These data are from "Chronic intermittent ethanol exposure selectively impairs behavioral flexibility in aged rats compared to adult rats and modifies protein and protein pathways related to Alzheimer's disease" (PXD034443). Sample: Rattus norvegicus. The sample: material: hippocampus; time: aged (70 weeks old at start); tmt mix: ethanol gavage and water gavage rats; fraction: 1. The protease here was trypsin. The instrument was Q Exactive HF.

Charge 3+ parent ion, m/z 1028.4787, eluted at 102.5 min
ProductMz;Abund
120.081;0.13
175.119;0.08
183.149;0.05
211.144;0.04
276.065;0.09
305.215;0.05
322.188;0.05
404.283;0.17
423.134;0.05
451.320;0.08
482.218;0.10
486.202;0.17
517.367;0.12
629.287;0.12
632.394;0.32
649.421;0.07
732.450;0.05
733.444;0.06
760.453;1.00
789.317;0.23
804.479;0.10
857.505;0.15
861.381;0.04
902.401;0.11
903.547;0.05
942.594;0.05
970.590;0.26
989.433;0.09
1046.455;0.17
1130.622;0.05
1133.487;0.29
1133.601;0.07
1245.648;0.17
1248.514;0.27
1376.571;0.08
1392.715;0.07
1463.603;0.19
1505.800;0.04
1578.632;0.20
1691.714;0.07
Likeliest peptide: [+304.2071]-VLDQPLC[+57.0215]DFLDSQDSGSLC[+57.0215]FC[+57.0215]FR (99%)
Elemental formula: C127[13C]7H204N32[15N]2O43S3
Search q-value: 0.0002
From protein: TBC1 domain family member 17 (Tbc1d17, A6JAS9)
Species: Rattus norvegicus
Residues whose order the peaks leave open: none
Fragment ions: b(4) 760.453, b(3) 632.394, y(9) 1133.487, y(10) 1248.514, b(6) 970.590, y(5) 789.317, y(13) 1578.632, y(12) 1463.603, b(1) 404.283, internal PLC[+57.0215]D 486.202, b(8) 1245.648, y(8) 1046.455, b(5) 857.505, F immonium 120.081, y(4) 629.287, b(2) 517.367, y(6) 902.401, y(3) 482.218, internal C[+57.0215]D 276.065, y(7) 989.433, y(1) 175.119, y(11) 1376.571, b(9) 1392.715, y(14) 1691.714, y(2) 322.188, internal C[+57.0215]DF 423.134, a(6) 942.594, internal PL-CO 183.149, b(7) 1130.622, whole tag 305.215, b(10) 1505.800, internal PL 211.144